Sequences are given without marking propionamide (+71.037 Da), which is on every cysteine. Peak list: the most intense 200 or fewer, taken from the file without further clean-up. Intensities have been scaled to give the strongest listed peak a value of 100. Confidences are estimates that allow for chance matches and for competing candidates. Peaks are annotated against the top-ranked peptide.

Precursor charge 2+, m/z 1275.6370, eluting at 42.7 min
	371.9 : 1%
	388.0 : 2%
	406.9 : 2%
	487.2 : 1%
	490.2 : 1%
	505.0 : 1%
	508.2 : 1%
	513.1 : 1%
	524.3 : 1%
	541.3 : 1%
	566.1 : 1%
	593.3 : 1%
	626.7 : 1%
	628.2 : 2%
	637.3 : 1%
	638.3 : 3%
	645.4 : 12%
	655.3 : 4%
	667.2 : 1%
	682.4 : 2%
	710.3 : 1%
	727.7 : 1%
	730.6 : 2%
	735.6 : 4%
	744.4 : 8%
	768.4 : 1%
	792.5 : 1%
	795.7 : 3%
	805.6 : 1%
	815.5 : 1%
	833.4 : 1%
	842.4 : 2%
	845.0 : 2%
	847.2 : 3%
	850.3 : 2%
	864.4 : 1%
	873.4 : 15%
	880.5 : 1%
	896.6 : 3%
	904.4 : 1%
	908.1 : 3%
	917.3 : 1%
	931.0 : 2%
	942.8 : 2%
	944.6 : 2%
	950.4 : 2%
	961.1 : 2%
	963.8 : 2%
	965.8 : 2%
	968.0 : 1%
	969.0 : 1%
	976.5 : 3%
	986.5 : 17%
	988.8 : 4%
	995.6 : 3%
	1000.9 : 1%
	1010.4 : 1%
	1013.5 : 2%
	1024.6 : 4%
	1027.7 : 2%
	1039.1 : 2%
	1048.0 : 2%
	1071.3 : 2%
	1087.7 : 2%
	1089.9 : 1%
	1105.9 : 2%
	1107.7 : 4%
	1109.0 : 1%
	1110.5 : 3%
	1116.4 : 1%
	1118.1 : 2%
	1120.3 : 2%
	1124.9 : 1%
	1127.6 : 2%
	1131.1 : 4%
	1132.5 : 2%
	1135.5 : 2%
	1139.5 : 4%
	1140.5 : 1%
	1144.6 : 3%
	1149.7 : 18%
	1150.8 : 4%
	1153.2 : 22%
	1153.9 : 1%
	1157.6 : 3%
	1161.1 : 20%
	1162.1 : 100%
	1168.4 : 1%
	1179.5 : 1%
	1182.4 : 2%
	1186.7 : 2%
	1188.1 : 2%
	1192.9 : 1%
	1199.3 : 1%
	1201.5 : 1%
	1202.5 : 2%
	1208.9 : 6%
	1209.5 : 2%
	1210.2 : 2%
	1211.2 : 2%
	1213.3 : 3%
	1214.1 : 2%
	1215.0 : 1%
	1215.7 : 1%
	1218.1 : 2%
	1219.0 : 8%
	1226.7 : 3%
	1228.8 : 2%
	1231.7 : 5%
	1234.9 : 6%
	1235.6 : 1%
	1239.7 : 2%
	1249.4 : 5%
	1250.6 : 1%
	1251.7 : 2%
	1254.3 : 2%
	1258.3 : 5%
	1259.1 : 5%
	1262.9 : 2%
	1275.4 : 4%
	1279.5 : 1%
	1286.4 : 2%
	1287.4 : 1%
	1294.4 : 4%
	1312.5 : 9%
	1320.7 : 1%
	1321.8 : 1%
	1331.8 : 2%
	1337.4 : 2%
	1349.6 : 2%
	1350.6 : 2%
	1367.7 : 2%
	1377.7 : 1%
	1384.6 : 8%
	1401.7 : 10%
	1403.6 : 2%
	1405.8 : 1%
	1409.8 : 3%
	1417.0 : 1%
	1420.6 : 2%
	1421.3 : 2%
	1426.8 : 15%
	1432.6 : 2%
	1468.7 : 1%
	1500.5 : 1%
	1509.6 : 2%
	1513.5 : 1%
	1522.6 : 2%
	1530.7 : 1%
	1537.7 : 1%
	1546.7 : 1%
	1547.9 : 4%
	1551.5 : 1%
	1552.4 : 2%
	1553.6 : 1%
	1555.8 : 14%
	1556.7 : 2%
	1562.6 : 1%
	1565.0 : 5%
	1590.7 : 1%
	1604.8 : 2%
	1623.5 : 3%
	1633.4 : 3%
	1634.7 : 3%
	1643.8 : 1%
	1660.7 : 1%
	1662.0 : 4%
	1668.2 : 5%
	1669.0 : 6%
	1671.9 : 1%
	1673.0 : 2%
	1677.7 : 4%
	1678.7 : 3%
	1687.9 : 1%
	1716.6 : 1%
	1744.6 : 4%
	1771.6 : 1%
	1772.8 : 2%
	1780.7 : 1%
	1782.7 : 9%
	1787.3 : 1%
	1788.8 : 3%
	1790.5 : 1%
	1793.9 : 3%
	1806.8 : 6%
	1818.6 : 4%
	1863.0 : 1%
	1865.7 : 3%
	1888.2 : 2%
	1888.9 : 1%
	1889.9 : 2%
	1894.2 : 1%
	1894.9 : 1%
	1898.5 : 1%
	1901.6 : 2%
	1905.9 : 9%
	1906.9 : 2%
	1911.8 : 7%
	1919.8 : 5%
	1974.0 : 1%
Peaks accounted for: 645.4 y5+; 744.4 y6+; 873.4 y7+; 986.5 y8+; 1149.7 y9+; 1312.5 y10+; 1426.8 y11+; 1555.8 y12+; 1669.0 y13+; 1782.7 y14+; 1013.5 y16++; 1162.1 y19++; 995.6 b9+; 1401.7 b12+; 1677.7 b14+; 1806.8 b15+; 1905.9 b16+; 1409.8 y11-NH3+; 1153.2 y19-H2O++; 1107.7 b10-NH3+; 1384.6 b12-NH3+; 1788.8 b15-H2O+; 1150.8 y9+ isotope; 1556.7 y12+ isotope; 1678.7 b14+ isotope; 1906.9 b16+ isotope
Suggested sequence: NIPTVNENLENYYLEVNQLE[+14.0157]K (confidence 85%); something else (confidence 15%)
Mods: methylation on E20; Theoretical neutral mass: 2549.2649 Da; Explained intensity: 46%; Cleavages seen: 12 of 20; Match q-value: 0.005; Measured neutral mass: 2549.259 Da

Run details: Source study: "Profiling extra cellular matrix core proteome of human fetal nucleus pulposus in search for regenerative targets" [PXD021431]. Sample origin: Homo sapiens. The sample: material: nucleus pulposus tissue; extract: total protein (RIPA and 2% SDS), SDS-PAGE pre-fractionated. Proteolysis was carried out with trypsin. Note that the data were acquired on LTQ Orbitrap Velos with CID fragmentation. The fragment scans are low resolution (about ±0.5 m/z).